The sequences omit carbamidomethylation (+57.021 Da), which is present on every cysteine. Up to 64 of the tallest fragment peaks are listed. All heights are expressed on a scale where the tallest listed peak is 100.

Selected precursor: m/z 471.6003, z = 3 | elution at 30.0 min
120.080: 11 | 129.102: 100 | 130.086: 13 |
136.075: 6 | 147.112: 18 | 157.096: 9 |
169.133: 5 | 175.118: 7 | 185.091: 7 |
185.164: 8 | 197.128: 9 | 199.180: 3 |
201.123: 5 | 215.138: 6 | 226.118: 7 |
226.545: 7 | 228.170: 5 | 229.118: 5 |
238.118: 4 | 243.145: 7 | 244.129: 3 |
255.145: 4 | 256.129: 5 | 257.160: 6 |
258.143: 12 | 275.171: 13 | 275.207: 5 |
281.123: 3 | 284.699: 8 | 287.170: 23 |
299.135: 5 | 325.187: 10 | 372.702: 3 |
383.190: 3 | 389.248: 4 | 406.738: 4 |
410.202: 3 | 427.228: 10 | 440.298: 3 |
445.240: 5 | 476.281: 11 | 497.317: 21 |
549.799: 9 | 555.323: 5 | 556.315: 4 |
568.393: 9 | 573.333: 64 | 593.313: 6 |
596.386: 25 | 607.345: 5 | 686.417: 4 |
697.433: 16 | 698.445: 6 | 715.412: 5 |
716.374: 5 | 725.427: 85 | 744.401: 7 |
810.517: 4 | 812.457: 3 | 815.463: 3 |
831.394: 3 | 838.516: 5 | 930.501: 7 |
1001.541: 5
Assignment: VKSPASVHAEFLK
ID confidence: probable, 90%
PTMs: none | Calculated monoisotopic mass: 1411.7823 Da | Precursor error: -2.3 ppm | Share of listed intensity explained: 27% | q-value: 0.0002 | Organism: Fervidobacterium pennivorans | Observed mass: 1411.779 Da | Residues the ladder does not order: V1-K2, S6-V7, A9-L12
Fragment matches: 120.080 (F immonium) | 129.102 (y1-H2O) | 130.086 (y1-NH3) | 147.112 (y1) | 228.170 (b2) | 372.702 (y6++) | 549.799 (y10++) | 593.313 (y11++) | 607.345 (y5) | 744.401 (y6) | 930.501 (y8) | 1001.541 (y9)
Likely co-fragmented peptide: ARIVGVEIPSNKK (3+), giving 275.207 (y2) | 389.248 (y3) | 440.298 (b4) | 476.281 (y4) | 497.317 (b5) | 573.333 (y5) | 596.386 (b6) | 686.417 (y6) | 725.427 (b7) | 815.463 (y7) | 838.516 (b8)

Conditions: The sample is from Fervidobacterium pennivorans DSM 9078. Sample details: strain: DSM 9078; genome: CP003260. The digest was prepared with trypsin. Spectrometer: Orbitrap Exploris 480.